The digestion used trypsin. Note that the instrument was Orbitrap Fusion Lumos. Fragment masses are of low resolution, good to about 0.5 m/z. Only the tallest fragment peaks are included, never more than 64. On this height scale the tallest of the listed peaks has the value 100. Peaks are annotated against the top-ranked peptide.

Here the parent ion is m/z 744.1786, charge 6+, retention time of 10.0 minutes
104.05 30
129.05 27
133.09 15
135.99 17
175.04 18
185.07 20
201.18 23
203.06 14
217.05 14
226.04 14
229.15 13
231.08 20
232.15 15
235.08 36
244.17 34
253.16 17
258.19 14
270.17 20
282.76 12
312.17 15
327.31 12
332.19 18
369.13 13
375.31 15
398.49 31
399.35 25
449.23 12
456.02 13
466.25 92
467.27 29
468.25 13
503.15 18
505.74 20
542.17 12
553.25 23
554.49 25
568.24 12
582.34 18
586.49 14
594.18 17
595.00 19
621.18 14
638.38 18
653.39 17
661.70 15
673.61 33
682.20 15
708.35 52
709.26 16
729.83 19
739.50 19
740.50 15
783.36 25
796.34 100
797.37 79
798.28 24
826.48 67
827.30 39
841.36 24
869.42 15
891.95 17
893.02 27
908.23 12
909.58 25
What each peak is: y(1) (175.04); y(3) (369.13); y(4) (466.25); y(5) (594.18); y(7) (841.36); y(12)++ (739.50); y(14)++ (826.48); b(2) (270.17); b(5) (582.34); b(7) (796.34); b(8) (909.58); b(9)++ (505.74); y(4)-NH3 (449.23); b(2)-NH3 (253.16); b(7)++ or b(3) (398.49); imm. M (104.05); imm. Y (135.99); y(4) isotope (467.27)
Proposed sequence: IRQPSVDLTDDDQTSSVPHSAISDIMSSDQETYSC[Carbamidomethyl]KPHGR 90%
Calculated mass: 4459.0292 Da
Bonds covered: 12 of 39
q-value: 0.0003
Neutral mass: 4459.028 Da
Order taken from the database: I1-R2, Q3-S5, V6-D7, D10-M26, D29-Y33, S34-C35, H38-G39